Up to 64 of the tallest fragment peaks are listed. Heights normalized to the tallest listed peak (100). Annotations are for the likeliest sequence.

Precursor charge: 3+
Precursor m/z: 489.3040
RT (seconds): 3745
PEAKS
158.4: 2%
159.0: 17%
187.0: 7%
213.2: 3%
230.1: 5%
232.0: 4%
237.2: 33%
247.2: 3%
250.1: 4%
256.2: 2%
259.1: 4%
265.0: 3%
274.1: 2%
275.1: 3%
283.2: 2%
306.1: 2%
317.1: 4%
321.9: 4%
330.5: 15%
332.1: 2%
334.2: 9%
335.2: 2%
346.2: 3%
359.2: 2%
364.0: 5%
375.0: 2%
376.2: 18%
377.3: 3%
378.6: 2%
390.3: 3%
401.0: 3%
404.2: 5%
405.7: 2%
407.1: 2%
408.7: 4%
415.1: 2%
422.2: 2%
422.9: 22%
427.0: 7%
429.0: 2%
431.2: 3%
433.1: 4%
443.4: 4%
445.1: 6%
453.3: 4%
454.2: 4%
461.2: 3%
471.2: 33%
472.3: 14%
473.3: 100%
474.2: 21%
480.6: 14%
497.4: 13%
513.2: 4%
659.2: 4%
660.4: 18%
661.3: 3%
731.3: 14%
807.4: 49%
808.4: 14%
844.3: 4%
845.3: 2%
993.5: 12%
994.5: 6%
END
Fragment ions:
* 376.2 = y1
* 473.3 = y2
* 237.2 = y2^2
* 513.2 = b3
* 660.4 = b4
* 807.4 = b5
* 993.5 = b6
* 497.4 = b6^2
* 330.5 = b4^2 or y3^2
* 159.0 = immonium W
* 377.3 = y1+i
* 474.2 = y2+i
* 661.3 = b4+i
* 808.4 = b5+i
* 994.5 = b6+i
Shortlist:
1. (+229.16)-IGLFFWPK(+229.16): confident, 98%
Molecular formula: C70[13C]8H114N12[15N]2O13; Theoretical neutral mass: 1464.8899 Da; Precursor error: +0.2 ppm; Bond coverage: 5 of 7; Precursor neutral mass: 1464.890 Da

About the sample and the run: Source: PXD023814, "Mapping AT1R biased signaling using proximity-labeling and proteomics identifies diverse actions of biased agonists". Source species: Homo sapiens. The sample: material: cells (streptavidin-enriched proximity-labeled proteins); genotype: doxycycline-inducible AT1R-APEX overexpression; extract: biotin-streptavidin enrichment; method: TMT multiplexed labeling, Orbitrap. Digestion: trypsin. The peptide ions were fragmented by CID. Expect fragment mass errors of up to 0.5 m/z.